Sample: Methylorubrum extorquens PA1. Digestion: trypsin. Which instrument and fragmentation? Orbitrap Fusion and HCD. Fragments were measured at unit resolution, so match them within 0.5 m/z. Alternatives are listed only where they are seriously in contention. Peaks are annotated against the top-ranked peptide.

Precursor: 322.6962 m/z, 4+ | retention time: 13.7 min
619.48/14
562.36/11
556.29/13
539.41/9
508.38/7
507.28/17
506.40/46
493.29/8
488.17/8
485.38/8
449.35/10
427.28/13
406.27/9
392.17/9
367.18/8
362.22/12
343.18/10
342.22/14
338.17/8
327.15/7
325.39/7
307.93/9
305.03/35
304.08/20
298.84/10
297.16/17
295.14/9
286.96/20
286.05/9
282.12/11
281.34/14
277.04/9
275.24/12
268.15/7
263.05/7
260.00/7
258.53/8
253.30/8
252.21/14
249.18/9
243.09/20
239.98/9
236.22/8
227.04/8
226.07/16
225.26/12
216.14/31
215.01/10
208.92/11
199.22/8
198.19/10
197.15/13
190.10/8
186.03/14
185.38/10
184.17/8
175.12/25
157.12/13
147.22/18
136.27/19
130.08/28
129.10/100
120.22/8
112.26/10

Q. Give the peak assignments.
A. 129.10 -> y1-H2O+, 147.22 -> y1+, 275.24 -> y2+, 427.28 -> b4+, 449.35 -> y4+, 506.40 -> y5+, 507.28 -> y5+ isotope, 619.48 -> y6+

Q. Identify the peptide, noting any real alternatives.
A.
  LANKLELGSSKK: 99%

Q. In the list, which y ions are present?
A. y1, y2, y4, y5 and y6.

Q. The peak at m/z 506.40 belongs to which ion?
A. m/z 506.40, ion y5+, the last 5 residues (GSSKK), charge 1+.

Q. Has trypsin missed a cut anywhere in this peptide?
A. The peptide has 2, after K4 and K11.